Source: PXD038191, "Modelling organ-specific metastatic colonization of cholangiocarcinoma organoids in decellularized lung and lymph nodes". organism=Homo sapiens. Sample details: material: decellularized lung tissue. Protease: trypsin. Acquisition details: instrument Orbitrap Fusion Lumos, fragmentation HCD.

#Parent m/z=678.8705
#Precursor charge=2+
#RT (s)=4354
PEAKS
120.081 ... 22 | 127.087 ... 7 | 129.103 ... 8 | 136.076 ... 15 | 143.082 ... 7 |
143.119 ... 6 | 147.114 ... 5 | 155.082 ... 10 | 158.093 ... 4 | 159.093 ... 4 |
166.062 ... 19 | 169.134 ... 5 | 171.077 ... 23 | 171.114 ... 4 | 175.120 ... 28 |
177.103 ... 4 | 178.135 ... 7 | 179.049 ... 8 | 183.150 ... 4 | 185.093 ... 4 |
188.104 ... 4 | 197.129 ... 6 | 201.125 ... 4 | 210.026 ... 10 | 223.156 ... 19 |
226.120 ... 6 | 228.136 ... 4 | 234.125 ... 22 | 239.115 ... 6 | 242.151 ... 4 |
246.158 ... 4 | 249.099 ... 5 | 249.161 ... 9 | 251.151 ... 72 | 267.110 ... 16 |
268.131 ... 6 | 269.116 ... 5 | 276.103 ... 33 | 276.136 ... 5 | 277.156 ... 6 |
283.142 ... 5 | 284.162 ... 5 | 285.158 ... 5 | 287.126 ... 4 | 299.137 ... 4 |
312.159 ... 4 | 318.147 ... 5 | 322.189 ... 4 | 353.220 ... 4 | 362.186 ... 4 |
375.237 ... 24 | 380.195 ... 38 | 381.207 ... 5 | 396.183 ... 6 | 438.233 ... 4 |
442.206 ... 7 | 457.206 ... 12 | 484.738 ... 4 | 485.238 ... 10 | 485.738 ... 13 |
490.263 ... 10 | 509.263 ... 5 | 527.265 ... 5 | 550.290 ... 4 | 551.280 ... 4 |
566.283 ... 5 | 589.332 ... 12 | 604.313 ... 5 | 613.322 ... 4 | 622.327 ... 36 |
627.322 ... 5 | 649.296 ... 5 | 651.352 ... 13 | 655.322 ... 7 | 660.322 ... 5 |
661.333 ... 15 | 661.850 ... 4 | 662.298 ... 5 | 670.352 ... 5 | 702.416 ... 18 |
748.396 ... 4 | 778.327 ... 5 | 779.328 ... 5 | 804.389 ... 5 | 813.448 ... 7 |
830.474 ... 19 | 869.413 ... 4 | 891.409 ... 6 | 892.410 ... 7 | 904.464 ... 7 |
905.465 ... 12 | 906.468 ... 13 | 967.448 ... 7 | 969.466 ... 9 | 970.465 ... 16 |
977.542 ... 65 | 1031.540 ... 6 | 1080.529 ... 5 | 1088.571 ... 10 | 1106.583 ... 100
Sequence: LHEFQLVDLSR [99%]
Mods: none
Formula: C61H97N17O18
Precursor error: +4.9 ppm
Bond coverage: 9 of 10
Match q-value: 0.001
Species: Homo sapiens
Measured neutral mass: 1355.726 Da
Order not fixed by the main ion series: L9-S10
Peak assignments:
175.120: y1
375.237: y3
490.263: y4
589.332: y5
702.416: y6
830.474: y7
977.542: y8
1106.583: y9
622.327: y10 2+
251.151: b2
380.195: b3
527.265: b4
655.322: b5
158.093: y1-NH3
813.448: y7-NH3
1088.571: y9-H2O
613.322: y10-H2O 2+
362.186: b3-H2O
223.156: a2
670.352: prec-NH3 2+
201.125: LS internal
239.115: HE-CO internal
242.151: QL internal
249.099: HE-H2O internal
267.110: HE internal
276.136: FQ internal
120.081: imm F